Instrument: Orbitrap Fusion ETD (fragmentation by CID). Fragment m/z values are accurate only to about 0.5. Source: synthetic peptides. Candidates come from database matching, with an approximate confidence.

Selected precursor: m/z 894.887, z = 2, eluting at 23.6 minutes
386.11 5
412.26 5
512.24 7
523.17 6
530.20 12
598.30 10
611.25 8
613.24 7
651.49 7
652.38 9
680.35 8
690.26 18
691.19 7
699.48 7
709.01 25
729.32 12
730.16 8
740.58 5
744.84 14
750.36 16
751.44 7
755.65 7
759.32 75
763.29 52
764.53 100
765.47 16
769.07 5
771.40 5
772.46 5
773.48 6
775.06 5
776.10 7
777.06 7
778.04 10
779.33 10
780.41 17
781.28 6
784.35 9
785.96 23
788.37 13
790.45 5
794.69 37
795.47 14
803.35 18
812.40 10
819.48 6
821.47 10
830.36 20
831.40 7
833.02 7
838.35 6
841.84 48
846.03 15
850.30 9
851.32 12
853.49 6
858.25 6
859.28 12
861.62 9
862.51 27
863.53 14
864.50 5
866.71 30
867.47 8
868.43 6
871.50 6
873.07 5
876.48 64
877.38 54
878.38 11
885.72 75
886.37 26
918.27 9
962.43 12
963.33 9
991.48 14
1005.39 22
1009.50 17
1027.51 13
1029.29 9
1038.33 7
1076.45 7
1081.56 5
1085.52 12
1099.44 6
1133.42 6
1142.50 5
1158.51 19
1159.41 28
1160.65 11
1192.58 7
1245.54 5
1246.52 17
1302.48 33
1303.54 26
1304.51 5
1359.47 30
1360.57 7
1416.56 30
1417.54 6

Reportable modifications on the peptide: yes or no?
Yes, report carbamidomethylation on C12.

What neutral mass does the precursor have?
With 1.00728 as the proton mass, (m/z − 1.00728) × 2 = 1787.759 Da.

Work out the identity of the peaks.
[(530.20, "y(5)+"), (690.26, "y(6)+"), (803.35, "y(7)+"), (918.27, "y(8)+"), (1005.39, "y(9)+"), (1133.42, "y(10)+"), (1359.47, "y(12)+"), (680.35, "y(12)++"), (1416.56, "y(13)+"), (709.01, "y(13)++"), (759.32, "y(14)++"), (794.69, "y(15)++"), (784.35, "b(8)+"), (871.50, "b(9)+"), (1099.44, "b(11)+"), (778.04, "b(15)++"), (821.47, "b(16)++"), (512.24, "y(5)-H2O+"), (1245.54, "y(11)-NH3+"), (412.26, "b(5)-H2O+"), (853.49, "b(9)-H2O+"), (1081.56, "b(11)-H2O+"), (885.72, "p-H2O++"), (691.19, "y(6)+ iso1"), (1360.57, "y(12)+ iso1"), (1417.54, "y(13)+ iso1")]

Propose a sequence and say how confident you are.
{"SLATGPEQSDIC[Carbamidomethyl]HTGSE": "99%"}

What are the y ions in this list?
y5, y6, y7, y8, y9, y10, y12, y13, y14 and y15.

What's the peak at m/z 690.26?
What appears at m/z 690.26 is y(6)+, namely the last 6 residues (CHTGSE), charge 1+.

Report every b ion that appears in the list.
b8, b9, b11, b15 and b16.